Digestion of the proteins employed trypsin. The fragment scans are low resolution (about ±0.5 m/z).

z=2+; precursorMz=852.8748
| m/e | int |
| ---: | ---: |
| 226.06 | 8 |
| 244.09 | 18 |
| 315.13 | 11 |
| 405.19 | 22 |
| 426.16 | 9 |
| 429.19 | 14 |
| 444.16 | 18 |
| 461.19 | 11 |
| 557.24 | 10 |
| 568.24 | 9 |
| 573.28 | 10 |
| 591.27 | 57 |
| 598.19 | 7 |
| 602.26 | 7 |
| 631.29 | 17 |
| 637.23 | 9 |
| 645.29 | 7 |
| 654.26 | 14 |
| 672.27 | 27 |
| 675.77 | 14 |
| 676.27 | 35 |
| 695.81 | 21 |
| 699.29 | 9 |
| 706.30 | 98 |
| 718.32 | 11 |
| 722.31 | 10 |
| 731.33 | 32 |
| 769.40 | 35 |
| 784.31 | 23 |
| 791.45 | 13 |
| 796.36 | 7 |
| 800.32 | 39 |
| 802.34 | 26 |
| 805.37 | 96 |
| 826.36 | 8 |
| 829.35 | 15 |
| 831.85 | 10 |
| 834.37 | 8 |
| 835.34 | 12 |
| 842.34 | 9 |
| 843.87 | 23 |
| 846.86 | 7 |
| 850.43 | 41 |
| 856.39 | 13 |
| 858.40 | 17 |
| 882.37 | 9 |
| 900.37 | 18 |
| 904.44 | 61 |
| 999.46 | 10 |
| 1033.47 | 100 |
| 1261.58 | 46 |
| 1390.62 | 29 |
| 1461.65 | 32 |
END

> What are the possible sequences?
1. DQAEK(succ)EVVDWETR - good

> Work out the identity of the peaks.
b2-18 (226.06) | b2 (244.09) | b3 (315.13) | y3 (405.19) | b4-18 (426.16) | b4 (444.16) | y4-18 (573.28) | y4 (591.27) | y9(2+) (631.29) | b5-18 (654.26) | b5 (672.27) | y10(2+) (695.81) | y5 (706.30) | y11-18(2+) (722.31) | y11(2+) (731.33) | b6-17 (784.31) | y6 (805.37) | parent-18(2+) (843.87) | b7-18 (882.37) | b7 (900.37) | y7 (904.44) | b8 (999.46) | y8 (1033.47) | y9 (1261.58) | y10 (1390.62) | y11 (1461.65)

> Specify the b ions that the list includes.
b2, b3, b4, b5, b7 and b8.

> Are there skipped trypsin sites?
None.

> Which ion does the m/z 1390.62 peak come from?
m/z 1390.62 is identified as y10, representing the last 10 residues (EKEVVDWETR), charge 1+.

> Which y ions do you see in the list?
y3, y4, y5, y6, y7, y8, y9, y10 and y11.